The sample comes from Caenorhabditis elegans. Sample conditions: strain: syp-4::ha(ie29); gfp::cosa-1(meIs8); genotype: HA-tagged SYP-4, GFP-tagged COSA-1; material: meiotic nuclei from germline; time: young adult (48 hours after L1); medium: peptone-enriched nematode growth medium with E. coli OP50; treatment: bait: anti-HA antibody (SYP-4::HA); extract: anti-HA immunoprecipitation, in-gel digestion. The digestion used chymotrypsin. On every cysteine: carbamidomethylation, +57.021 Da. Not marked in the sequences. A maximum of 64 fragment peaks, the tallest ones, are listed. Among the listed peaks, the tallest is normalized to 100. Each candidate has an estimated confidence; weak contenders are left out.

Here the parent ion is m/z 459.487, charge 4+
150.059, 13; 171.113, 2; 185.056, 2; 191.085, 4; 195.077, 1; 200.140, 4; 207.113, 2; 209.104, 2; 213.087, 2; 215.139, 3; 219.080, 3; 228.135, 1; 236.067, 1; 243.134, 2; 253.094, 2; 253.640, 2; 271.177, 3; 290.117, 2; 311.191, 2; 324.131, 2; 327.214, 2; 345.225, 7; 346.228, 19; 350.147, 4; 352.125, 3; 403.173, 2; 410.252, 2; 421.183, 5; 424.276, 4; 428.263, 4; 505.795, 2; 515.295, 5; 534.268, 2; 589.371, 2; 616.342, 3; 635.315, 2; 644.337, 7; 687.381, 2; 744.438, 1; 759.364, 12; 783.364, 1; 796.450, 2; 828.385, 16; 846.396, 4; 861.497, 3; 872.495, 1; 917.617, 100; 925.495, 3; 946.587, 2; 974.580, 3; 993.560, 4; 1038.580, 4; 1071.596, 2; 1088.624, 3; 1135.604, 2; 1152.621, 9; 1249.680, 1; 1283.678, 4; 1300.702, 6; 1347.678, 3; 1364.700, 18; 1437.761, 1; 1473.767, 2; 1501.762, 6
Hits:
#1 M(+15.99)AAKKHLEINPDHAIM | high, 99%
Mods: oxidation on M1; Chemical formula: C79H131N23O23S2; Cleavages seen: 10 of 15; Source protein: Heat shock protein 90 (hsp-90, Q18688); Measured neutral mass: 1833.919 Da; Specificity: one end was not made by the enzyme; Order not shown by the fragments: M1-A2, K4-L7, A14-I15
Annotation: 150.059 y1; 191.085 a2; 219.080 b2; 271.177 int AAK; 290.117 b3; 324.131 int DHA; 350.147 int PDH; 421.183 int PDHA; 534.268 int PDHAI; 796.450 b7; 861.497 b8-CH4SO; 925.495 b8; 974.580 b9-CH4SO; 1038.580 b9; 1088.624 b10-CH4SO; 1135.604 b10-NH3; 1152.621 b10; 1249.680 b11; 1300.702 b12-CH4SO; 1347.678 b12-NH3; 1364.700 b12; 1437.761 b13-CH4SO; 1473.767 a13; 1501.762 b13